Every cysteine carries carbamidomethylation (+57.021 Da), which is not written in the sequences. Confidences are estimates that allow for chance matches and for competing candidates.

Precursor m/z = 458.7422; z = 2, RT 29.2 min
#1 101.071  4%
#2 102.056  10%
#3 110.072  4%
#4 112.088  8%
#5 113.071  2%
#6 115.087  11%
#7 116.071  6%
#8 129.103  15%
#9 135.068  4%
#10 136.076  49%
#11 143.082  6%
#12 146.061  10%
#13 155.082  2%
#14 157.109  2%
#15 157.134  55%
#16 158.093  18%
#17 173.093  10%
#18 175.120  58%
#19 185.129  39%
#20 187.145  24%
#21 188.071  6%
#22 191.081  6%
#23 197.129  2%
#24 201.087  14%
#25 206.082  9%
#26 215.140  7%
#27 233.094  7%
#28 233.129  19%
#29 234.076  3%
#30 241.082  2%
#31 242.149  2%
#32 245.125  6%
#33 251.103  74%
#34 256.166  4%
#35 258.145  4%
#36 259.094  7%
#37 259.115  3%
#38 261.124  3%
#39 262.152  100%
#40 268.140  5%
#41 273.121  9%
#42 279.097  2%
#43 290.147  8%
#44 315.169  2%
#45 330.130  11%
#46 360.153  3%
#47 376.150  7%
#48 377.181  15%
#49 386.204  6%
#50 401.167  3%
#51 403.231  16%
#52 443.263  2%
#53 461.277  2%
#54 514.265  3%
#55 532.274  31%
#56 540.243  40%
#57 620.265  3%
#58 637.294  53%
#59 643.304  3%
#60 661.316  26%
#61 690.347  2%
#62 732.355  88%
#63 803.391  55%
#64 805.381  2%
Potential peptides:
- LAAEELDR - firm, 99%
Mods: none
Theoretical neutral mass: 915.4662 Da
Precursor mass error: +4.0 ppm
Share of listed intensity explained: 50%
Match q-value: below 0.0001
Measured neutral mass: 915.470 Da
Residues whose order the peaks leave open: none
Peak assignments: [(732.355, "y6"), (175.120, "y1"), (803.391, "y7"), (157.134, "a2"), (185.129, "b2"), (532.274, "y4"), (661.316, "y5"), (158.093, "y1-17"), (403.231, "y3"), (201.087, "internal AE"), (330.130, "internal AEE"), (115.087, "internal AA-28"), (173.093, "internal AE-28"), (102.056, "imm E"), (273.121, "y2-17"), (112.088, "imm R-17"), (290.147, "y2"), (259.094, "internal EE"), (143.082, "internal AA"), (386.204, "y3-17"), (256.166, "b3"), (643.304, "y5-18"), (514.265, "y4-18"), (401.167, "internal AAEE"), (241.082, "internal EE-18"), (157.109, "y1-18")]
Further peaks fit a co-eluting peptide: DYPYDSR/2 at m/z 458.20, with y2 262.152, b2 279.097, b3 376.150, y3 377.181, y4 540.243, y5 637.294

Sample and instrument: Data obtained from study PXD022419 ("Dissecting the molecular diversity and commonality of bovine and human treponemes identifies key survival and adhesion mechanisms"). Recorded for this sample: material: cell pellet. Digestion: trypsin. The measurements were made on Q Exactive.